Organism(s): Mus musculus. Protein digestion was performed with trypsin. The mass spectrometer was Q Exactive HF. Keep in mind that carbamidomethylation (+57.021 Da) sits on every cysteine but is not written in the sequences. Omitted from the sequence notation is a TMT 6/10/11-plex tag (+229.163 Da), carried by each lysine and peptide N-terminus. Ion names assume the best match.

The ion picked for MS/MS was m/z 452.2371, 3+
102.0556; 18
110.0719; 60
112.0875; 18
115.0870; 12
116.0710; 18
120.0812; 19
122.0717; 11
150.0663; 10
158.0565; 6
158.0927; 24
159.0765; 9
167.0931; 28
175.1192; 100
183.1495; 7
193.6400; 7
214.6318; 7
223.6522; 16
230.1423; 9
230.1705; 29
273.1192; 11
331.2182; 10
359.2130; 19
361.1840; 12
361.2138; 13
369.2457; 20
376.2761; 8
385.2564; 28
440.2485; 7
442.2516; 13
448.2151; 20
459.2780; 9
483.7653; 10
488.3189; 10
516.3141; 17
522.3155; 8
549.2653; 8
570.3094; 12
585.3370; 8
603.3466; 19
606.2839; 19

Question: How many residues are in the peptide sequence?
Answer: A total of 10 residues.

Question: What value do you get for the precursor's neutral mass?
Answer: Applying (m/z − 1.00728) × 3 yields 1353.689 Da.

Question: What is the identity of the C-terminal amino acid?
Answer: Arginine [R].

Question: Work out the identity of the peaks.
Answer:
imm(E)	102.0556
imm(R-NH3)	112.0875
imm(F)	120.0812
y1-NH3	158.0927
y1	175.1192
b1 2+	193.6400
whole tag	230.1705
y2-NH3	273.1192
y3	361.1840
y4	448.2151
b2-NH3	516.3141
y5	549.2653
b3-NH3	603.3466
y6	606.2839

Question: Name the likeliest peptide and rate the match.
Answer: RFSEGTSADR (confidence 0.99)

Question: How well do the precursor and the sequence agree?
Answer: Theoretical m/z = 452.2353, thus error = +4.0 ppm.